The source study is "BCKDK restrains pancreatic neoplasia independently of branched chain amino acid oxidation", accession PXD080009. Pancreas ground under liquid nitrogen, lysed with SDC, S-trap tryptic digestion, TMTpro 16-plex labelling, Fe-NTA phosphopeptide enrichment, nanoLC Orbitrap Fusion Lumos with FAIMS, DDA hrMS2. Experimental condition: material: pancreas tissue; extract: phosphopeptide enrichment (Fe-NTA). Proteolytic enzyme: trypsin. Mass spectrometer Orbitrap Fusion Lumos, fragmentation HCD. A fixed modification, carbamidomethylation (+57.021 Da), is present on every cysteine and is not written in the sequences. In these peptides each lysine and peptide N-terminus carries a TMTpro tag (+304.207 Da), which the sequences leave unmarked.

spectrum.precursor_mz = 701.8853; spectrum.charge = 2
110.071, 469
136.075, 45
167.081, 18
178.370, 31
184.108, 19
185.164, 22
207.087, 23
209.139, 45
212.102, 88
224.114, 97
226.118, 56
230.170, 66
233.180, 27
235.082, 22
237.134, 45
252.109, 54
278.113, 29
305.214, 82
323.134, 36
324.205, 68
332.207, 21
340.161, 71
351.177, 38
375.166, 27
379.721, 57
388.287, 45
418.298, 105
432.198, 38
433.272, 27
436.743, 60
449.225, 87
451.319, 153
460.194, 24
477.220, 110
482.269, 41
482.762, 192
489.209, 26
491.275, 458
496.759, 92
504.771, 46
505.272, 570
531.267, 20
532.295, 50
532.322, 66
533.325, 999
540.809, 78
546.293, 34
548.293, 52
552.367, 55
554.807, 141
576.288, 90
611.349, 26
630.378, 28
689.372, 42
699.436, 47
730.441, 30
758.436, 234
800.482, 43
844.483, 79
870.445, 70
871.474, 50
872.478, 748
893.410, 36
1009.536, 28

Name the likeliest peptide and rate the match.
#1 LDPQNHVLY (prob. 99%)

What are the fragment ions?
ion	m/z
b2	533.325
b5	872.478
b6(2+)	505.272
immonium H	110.071
b4	758.436
b7(2+)	554.807
PQNH internal	477.220
b1	418.298
NH-28 internal	224.114
b6-17(2+)	496.759
PQNHV internal	576.288
tag ion	305.214
a5	844.483
PQN internal	340.161
y7	870.445
PQ internal	226.118
NH internal	252.109
HV-28 internal	209.139
HV internal	237.134
immonium Y	136.075
PQNHVL internal	689.372
NHV internal	351.177
b7-17(2+)	546.293
a4	730.441
b6	1009.536
b3	630.378
b8(2+)	611.349